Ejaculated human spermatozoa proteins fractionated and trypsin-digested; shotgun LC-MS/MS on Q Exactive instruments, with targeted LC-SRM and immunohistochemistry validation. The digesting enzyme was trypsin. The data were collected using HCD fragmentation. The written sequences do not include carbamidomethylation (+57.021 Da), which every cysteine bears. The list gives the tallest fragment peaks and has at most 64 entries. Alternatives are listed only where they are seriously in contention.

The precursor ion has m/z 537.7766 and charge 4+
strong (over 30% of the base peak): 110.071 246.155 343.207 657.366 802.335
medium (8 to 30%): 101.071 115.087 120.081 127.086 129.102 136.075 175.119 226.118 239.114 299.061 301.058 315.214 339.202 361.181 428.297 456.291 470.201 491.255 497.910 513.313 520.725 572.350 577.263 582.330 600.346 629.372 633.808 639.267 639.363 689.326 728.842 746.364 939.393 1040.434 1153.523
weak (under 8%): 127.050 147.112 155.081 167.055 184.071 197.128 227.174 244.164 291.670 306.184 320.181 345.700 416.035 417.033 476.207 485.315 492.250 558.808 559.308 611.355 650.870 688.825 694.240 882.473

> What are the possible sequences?
RSVIGSGPQLLTHYYDDAR 99%

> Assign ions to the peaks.
101.071 -> immonium Q, 110.071 -> immonium H, 127.086 -> int. GP-CO, 136.075 -> immonium Y, 155.081 -> int. GP, 175.119 -> y1, 226.118 -> int. PQ, 227.174 -> int. LL, 239.114 -> int. TH, 246.155 -> y2, 291.670 -> b6-H2O++, 315.214 -> a3, 320.181 -> b7-H2O++, 339.202 -> int. PQL, 343.207 -> b3, 361.181 -> y3, 428.297 -> a4, 456.291 -> b4, 470.201 -> y7++, 476.207 -> y4, 485.315 -> a5, 497.910 -> y12+++, 513.313 -> b5, 520.725 -> y8++, 572.350 -> a6, 577.263 -> y9++, 582.330 -> b6-H2O, 600.346 -> b6, 629.372 -> a7, 633.808 -> y10++, 639.267 -> y5, 639.363 -> b7-H2O, 657.366 -> b7, 688.825 -> y11-H2O++, 689.326 -> y11-NH3++, 746.364 -> y12++, 802.335 -> y6, 882.473 -> b9, 939.393 -> y7, 1040.434 -> y8, 1153.523 -> y9